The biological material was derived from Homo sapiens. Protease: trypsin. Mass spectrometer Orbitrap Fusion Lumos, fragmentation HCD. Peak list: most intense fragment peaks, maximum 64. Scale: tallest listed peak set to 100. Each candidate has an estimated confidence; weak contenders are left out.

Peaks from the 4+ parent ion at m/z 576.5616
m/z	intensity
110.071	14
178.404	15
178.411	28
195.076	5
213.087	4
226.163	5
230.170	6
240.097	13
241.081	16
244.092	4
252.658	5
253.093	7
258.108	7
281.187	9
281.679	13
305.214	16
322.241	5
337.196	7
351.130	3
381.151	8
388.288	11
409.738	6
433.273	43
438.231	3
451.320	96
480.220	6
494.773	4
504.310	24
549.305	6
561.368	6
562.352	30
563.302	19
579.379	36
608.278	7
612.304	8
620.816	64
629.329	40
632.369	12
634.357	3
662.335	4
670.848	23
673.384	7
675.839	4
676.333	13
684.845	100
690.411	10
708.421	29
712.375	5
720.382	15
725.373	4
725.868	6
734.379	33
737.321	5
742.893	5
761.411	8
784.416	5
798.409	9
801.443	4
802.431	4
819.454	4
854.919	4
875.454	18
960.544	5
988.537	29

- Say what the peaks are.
  y(1) +K(tmtpro) = 451.320, y(1)^2 = 226.163, y(2) +Q = 579.379, y(3) +E = 708.421, b(1) +(tmtpro)-Q = 433.273, b(2) +A = 504.310, b(3) +Q = 632.369, b(4) +E = 761.411, b(5) +N = 875.454, b(6) +L = 988.537, b(7)^2 +H = 563.302, b(8)^2 +D = 620.816, b(9)^2 +Q = 684.845, b(10)^2 +V = 734.379, b(11)^2 +Q = 798.409, y(2)-H2O = 561.368, y(2)-NH3 = 562.352, y(2)-NH3^2 = 281.679, y(3)-H2O = 690.411, y(4)-NH3 = 819.454, y(4)-H2O^2 = 409.738, b(8)-NH3^2 = 612.304, b(9)-H2O^2 = 675.839, b(9)-NH3^2 = 676.333, b(10)-H2O^2 = 725.373, b(10)-NH3^2 = 725.868, a(6) = 960.544, int. QE-H2O = 240.097, int. EN = 244.092, int. HD = 253.093, int. QE = 258.108, int. HDQ = 381.151, int. NLHD = 480.220, imm(H) = 110.071, tag ion = 305.214

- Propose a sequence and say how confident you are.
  {"(tmtpro)-QAQENLHDQVQEQK(tmtpro)": "99%"}

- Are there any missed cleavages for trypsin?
  It has none.